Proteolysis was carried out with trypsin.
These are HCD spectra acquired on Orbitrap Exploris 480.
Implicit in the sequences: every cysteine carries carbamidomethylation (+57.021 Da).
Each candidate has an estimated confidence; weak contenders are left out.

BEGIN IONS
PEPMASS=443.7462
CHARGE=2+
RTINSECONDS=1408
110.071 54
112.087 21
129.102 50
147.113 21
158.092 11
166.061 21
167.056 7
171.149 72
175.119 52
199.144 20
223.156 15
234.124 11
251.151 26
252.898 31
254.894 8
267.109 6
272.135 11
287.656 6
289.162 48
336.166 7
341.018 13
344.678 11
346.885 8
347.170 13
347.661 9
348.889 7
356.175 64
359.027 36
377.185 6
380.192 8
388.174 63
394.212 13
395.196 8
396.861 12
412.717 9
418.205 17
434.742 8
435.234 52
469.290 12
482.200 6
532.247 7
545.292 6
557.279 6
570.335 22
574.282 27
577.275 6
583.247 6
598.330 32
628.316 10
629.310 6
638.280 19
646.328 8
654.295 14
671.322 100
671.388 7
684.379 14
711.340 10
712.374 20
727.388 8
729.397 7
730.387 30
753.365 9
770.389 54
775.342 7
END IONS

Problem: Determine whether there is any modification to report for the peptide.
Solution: No, nothing to report.

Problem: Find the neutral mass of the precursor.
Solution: A neutral mass of 885.478 Da follows from (m/z − 1.00728) × 2.

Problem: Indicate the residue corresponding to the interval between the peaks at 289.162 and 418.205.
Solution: Taking the difference yields 129.043, in agreement with glutamate (E), residue mass 129.043.

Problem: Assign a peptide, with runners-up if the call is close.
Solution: VVNRENR
Assignment confidence: high

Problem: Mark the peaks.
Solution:
671.322  y5-NH3
171.149  a2
770.389  y6-NH3
175.119  y1
435.234  prec-NH3^2+
289.162  y2
598.330  b5
570.335  a5
112.087  Imm-R-NH3
712.374  b6
199.144  b2
418.205  y3
684.379  a6
394.212  y6^2+
469.290  b4
158.092  y1-NH3
272.135  y2-NH3
344.678  y5^2+
434.742  prec-H2O^2+
336.166  y5-NH3^2+
287.656  y4^2+
557.279  y4-NH3